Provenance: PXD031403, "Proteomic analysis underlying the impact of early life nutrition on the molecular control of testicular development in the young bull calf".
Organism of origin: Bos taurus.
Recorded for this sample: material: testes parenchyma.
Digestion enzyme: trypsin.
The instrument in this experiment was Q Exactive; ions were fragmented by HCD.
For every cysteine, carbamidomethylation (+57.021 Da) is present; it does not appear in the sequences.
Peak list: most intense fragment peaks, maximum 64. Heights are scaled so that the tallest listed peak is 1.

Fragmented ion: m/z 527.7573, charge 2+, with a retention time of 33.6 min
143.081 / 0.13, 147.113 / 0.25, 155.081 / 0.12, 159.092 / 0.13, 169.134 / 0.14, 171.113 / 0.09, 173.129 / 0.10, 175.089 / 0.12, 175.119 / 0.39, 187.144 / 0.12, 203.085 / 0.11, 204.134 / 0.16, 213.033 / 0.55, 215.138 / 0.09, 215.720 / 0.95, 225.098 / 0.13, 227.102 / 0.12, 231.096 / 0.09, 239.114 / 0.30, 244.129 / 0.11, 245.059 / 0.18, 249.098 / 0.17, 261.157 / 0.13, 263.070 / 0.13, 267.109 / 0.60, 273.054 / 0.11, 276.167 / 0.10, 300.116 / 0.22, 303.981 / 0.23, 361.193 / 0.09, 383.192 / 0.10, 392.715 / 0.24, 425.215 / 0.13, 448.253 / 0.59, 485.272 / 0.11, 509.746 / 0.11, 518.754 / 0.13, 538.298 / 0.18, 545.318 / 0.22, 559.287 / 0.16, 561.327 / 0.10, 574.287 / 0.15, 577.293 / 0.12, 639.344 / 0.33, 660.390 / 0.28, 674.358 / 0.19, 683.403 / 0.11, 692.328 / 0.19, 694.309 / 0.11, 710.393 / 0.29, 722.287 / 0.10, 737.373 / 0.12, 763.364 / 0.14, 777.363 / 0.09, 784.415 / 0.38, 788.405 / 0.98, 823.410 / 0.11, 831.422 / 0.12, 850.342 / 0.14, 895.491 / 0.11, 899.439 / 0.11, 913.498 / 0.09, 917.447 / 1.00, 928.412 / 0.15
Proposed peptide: HENEALWR
Match confidence: 0.99
Other possibilities: none found
Theoretical neutral mass: 1053.4992 Da
Cleavages seen: 6 of 7
Precursor neutral mass: 1053.500 Da
Order not shown by the fragments: A5-L6
Peaks accounted for:
ion	m/z
y1	175.119
y2	361.193
y4	545.318
y5	674.358
y6	788.405
y7	917.447
b2	267.109
b6	694.309
y7-H2O	899.439
b2-H2O	249.098
a2	239.114
precursor-H2O^2	518.754
imm. W	159.092